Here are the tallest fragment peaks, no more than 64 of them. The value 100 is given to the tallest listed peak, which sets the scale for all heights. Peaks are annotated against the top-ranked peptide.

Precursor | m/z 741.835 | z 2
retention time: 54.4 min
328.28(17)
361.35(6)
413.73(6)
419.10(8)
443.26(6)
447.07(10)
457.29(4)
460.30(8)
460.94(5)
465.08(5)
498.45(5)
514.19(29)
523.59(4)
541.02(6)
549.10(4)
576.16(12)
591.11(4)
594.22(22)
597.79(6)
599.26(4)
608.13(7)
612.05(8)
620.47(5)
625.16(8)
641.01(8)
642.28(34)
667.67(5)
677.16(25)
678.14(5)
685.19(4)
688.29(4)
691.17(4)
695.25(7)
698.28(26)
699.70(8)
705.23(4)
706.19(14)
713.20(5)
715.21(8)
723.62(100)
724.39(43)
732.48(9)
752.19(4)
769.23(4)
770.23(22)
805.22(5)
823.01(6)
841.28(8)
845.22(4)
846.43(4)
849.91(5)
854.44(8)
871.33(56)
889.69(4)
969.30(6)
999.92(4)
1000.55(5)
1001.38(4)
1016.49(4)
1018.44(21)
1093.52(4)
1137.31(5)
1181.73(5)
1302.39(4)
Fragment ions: 328.28 = y2+ +FR(+6), 457.29 = y3+ +E, 514.19 = y4+ +G, 642.28 = y5+ +Q, 770.23 = y6+ +Q, 871.33 = y7+ +T, 1018.44 = y8+ +F, 677.16 = y11++ +GDY, 465.08 = b4+, 612.05 = b5+ +F, 713.20 = b6+ +T, 841.28 = b7+ +Q, 969.30 = b8+ +Q, 1302.39 = b11+ +GEF, 625.16 = y5-NH3+, 854.44 = y7-NH3+, 447.07 = b4-H2O+, 594.22 = b5-H2O+, 695.25 = b6-H2O+, 1137.31 = b10-H2O+, 685.19 = a6+
Proposed peptide: EGDYFTQQGEFR(+6)
Match confidence: high, 99%
Chemical formula: C59[13C]6H89N17O23 | Calculated monoisotopic mass: 1481.6519 Da | Matched intensity: 44% | Bonds covered: 9 of 11 | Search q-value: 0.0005 | Source protein: Dolichyl-diphosphooligosaccharide--protein glycosyltransferase subunit STT3B (Stt3b, Q3TDQ1) | Taxon: Mus musculus | Precursor neutral mass: 1481.655 Da | Order taken from the database: G2-Y4

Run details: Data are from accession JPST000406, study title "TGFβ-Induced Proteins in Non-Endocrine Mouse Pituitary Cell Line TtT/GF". The sample was obtained from Mus musculus. Sample details: strain: TtT/GF; material: cultured cells; silac mix: vehicle (light) and SB431542 TGFβ receptor I inhibitor (heavy); fraction: fraction 1. Proteolysis was carried out with trypsin. Data were collected on LTQ Orbitrap. Low-resolution MS/MS; allow 0.5 m/z on fragment masses.